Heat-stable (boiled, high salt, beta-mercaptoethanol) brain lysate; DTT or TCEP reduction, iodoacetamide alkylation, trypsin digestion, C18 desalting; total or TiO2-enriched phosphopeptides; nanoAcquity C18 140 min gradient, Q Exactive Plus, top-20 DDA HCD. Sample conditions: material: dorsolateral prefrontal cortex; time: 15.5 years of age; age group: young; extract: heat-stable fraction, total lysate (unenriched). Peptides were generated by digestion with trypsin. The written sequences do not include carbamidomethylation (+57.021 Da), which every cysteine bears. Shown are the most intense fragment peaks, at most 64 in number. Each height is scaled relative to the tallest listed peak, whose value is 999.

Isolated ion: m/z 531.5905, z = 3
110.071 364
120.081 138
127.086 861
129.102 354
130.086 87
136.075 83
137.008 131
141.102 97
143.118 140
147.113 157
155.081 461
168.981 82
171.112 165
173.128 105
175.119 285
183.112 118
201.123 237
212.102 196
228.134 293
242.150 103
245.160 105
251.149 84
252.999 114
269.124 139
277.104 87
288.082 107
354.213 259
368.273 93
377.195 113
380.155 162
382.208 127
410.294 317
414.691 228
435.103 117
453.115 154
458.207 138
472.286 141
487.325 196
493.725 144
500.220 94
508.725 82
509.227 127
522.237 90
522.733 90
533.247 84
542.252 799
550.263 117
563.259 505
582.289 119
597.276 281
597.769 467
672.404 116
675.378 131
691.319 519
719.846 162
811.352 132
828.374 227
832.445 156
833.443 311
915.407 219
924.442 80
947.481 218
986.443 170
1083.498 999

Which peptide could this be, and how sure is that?
1) GPGGLQPASHQGEMAR (prob. 0.99)

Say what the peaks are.
y1+ = 175.12 | y3+ = 377.20 | y5+ = 563.26 | y6+ = 691.32 | y7+ = 828.37 | y7++ = 414.69 | y8+ = 915.41 | y8++ = 458.21 | y9+ = 986.44 | y9++ = 493.73 | y10+ = 1083.50 | y10++ = 542.25 | y14++ = 719.85 | b2+ = 155.08 | b3+ = 212.10 | b4+ = 269.12 | b5+ = 382.21 | y7-NH3+ = 811.35 | y10-H2O++ = 533.25 | y11-H2O++ = 597.28 | y11-NH3++ = 597.77 | a2+ = 127.09 | a5+ = 354.21 | internal GL-CO = 143.12 | internal GL = 171.11 | internal GGL = 228.13 | internal LQ = 242.15 | immonium H = 110.07

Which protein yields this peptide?
Zinc finger piccolo-type domain-containing protein (EGK_11633, G7MIM0, Macaca mulatta), residues 259 to 274.

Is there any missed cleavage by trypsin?
None were missed.